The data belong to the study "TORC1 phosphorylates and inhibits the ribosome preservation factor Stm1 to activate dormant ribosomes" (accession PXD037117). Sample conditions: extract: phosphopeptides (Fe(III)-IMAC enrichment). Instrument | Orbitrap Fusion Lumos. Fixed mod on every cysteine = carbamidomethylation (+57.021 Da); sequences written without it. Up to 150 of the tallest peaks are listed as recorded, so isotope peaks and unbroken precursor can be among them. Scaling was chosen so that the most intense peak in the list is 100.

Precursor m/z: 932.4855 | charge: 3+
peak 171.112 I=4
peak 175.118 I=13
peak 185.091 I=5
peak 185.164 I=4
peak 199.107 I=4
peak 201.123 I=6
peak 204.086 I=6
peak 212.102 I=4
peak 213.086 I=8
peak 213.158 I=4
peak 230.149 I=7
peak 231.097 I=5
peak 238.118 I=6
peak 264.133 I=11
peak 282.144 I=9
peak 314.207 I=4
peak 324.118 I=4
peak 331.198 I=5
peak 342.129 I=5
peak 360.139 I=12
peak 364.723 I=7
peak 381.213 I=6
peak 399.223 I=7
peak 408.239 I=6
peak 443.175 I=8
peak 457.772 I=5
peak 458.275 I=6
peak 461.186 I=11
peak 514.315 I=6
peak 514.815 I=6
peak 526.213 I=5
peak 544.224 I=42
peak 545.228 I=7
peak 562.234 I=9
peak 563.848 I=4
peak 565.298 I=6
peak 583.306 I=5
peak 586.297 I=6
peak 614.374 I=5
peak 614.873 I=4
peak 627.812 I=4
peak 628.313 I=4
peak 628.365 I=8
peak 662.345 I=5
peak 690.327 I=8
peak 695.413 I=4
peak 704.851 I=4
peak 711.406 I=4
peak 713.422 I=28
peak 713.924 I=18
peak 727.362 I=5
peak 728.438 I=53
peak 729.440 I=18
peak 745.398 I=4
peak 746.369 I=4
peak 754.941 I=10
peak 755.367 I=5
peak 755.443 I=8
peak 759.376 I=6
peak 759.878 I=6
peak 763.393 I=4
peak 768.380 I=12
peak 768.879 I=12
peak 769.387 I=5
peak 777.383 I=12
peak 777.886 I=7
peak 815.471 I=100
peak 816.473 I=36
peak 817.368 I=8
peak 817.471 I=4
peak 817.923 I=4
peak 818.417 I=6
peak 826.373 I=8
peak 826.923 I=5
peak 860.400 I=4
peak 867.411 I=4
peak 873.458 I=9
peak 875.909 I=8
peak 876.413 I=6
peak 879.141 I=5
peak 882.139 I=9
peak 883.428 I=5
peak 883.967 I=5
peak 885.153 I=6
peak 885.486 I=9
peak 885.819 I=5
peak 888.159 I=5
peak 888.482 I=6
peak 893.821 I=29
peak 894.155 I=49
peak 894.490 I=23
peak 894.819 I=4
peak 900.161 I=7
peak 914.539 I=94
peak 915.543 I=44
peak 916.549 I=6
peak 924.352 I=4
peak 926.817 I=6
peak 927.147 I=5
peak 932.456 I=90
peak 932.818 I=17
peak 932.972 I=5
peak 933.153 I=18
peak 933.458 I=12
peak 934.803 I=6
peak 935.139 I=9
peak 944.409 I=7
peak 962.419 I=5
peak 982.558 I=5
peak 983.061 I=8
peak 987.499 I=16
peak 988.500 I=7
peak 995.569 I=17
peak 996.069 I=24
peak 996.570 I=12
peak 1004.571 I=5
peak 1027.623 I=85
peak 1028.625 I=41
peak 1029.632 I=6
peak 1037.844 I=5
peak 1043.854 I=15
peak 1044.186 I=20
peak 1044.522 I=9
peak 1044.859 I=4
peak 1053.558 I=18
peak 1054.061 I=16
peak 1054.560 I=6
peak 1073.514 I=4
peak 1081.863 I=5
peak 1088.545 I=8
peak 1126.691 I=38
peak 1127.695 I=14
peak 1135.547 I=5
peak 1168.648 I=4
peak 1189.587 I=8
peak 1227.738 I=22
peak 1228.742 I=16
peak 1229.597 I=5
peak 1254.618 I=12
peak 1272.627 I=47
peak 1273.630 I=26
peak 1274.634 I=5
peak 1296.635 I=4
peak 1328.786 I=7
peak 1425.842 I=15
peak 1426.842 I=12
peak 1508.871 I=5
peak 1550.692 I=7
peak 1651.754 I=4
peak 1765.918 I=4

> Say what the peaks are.
815.471,y(7)
914.539,y(8)
1027.623,y(9)
728.438,y(6)
1272.627,b(12)-H3PO4
915.543,y(8)+i
544.224,b(5)-H2O
1028.625,y(9)+i
1126.691,y(10)
816.473,y(7)+i
713.422,y(13)^2
1273.630,b(12)-H3PO4+i
1227.738,y(11)
1053.558,y(19)^2
729.440,y(6)+i
713.924,y(13)^2+i
987.499,b(9)
1054.061,y(19)^2+i
1228.742,y(11)+i
1425.842,y(13)
1127.695,y(10)+i
175.118,y(1)
1426.842,y(13)+i
360.139,b(3)
461.186,b(4)
754.941,y(14)-H3PO4^2
562.234,b(5)
826.373,b(15)-H2O^2
1088.545,b(10)
213.086,b(2)-H2O
690.327,b(6)
755.443,y(14)-H3PO4^2+i
1189.587,b(11)
443.175,b(4)-H2O
875.909,b(16)-H2O^2
230.149,int(TK)
988.500,b(9)+i
1550.692,b(14)-H2O
364.723,y(6)^2
399.223,int(PSIT)
545.228,b(5)-H2O+i
1328.786,y(12)
1029.632,y(9)+2i
408.239,y(7)^2
586.297,b(11)-H2O^2
876.413,b(16)-H2O^2+i
916.549,y(8)+2i
1054.560,y(19)^2+2i
201.123,int(SI)
514.315,y(9)^2
514.815,y(9)^2+i
231.097,b(2)
1004.571,y(19)-H3PO4^2
185.091,int(PS)
457.772,y(8)^2
614.374,y(11)^2
331.198,int(TTK)
1508.871,y(14)-H3PO4
1274.634,b(12)-H3PO4+2i
342.129,b(3)-H2O
185.164,int(VL-CO)
563.848,y(10)^2
1651.754,b(15)-H2O
199.107,int(PT)
213.158,int(VL)
817.471,y(7)+2i
614.873,y(11)^2+i
314.207,int(TVL)
171.112,int(PT-CO)
711.406,y(6)-NH3
212.102,int(PN)

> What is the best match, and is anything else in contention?
(+42.01)-STETTKPSITTT(+79.97)PTTVLVSPNTLKR - probable, 95%

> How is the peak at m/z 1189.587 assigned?
Peak at m/z 1189.587, assigned b(11): the first 11 residues (STETTKPSITT), charge 1+.